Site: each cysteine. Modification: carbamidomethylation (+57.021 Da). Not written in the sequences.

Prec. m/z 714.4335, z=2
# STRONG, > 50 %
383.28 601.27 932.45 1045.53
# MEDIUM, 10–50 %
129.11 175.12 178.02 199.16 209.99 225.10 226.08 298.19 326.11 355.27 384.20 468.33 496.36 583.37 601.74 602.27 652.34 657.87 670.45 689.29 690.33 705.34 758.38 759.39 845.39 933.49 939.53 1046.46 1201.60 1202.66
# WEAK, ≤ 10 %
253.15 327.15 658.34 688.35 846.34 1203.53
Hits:
  ILRLFAAGPGRTR, moderate, 70%
  IIRISESILDLR, very weak, 5%
Observed mass: 1426.852 Da
Identified fragments (top candidate): y1+ = 175.12, a2+ = 199.16, a3+ = 355.27, b3+ = 383.28, b3+ 13C = 384.20, a4+ = 468.33, b4+ = 496.36, y11++ = 601.27, y12++ = 657.87, parent-H2O++ = 705.34, y9+ = 932.45, y9+ 13C = 933.49, b9+ = 939.53, y10+ = 1045.53, y10+ 13C = 1046.46, y11+ = 1201.60, y11+ 13C = 1202.66

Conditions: Digestion of the proteins employed trypsin. Fragmentation technique: HCD. Low-resolution MS/MS; allow 0.5 m/z on fragment masses.